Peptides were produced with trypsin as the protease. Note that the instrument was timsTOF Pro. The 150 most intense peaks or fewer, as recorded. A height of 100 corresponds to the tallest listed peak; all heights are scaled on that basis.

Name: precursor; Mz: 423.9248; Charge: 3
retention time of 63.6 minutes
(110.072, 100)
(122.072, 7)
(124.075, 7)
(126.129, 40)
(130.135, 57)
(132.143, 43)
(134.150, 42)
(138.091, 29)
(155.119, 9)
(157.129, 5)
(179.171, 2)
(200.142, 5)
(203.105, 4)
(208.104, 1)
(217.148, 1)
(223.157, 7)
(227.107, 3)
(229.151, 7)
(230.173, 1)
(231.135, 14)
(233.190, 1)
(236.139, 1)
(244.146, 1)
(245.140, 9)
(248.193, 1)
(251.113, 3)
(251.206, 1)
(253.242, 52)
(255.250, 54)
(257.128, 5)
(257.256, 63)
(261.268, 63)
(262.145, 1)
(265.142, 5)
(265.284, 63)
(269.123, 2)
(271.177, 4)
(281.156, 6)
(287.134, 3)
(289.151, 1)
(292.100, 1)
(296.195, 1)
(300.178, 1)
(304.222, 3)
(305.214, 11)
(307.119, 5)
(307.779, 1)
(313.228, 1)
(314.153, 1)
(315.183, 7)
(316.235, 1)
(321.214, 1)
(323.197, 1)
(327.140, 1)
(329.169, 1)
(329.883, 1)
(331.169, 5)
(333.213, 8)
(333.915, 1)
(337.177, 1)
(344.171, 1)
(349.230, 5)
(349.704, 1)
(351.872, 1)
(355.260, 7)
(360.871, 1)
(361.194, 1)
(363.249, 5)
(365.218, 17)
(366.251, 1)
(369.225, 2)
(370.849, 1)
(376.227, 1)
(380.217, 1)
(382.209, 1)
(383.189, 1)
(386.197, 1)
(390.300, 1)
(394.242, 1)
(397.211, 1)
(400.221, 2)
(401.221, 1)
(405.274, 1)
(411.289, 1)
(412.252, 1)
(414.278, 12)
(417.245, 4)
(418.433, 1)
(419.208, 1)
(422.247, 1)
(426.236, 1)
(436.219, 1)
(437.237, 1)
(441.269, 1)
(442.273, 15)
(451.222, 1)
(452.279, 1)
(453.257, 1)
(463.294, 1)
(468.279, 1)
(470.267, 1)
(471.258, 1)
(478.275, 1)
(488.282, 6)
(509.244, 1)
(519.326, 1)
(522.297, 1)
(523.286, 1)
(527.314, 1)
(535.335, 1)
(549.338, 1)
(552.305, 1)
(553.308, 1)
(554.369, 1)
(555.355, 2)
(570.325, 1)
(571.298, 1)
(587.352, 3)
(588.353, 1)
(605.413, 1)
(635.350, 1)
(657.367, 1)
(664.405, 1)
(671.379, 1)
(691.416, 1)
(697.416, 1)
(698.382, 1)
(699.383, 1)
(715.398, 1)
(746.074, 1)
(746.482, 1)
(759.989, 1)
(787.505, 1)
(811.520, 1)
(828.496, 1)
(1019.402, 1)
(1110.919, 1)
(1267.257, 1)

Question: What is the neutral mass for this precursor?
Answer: Result 1268.753 Da; calc: (m/z − 1.00728) × 3.

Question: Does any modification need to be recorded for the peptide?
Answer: Yes. Modification(s): a TMTpro tag on the N-terminus.

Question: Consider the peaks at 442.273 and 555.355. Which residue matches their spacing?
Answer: The gap equals 113.082 and corresponds to leucine or isoleucine (L/I), which has a residue mass of 113.084.

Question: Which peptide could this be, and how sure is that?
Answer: (+304.21)-HIQVALER (0.98)

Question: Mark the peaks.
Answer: imm(H) (110.072) | reporter ion (126.129) | reporter ion (130.135) | reporter ion (132.143) | reporter ion (134.150) | y2-NH3 (287.134) | cleaved tag (305.214) | y3-NH3 (400.221) | y3-NH3 M+1 (401.221) | internal-IQVA (412.252) | a1 (414.278) | y3 (417.245) | b1 (442.273) | y4-H2O (470.267) | y4-NH3 (471.258) | y4 (488.282) | b2 (555.355) | y5-NH3 (570.325) | y5 (587.352) | y5 M+1 (588.353) | y6-NH3 (698.382) | y6-NH3 M+1 (699.383) | y7 (828.496)

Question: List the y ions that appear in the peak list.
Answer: y3, y4, y5 and y7.

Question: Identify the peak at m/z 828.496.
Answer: Peak m/z 828.496 -> y7: the last 7 residues (IQVALER), charge 1+.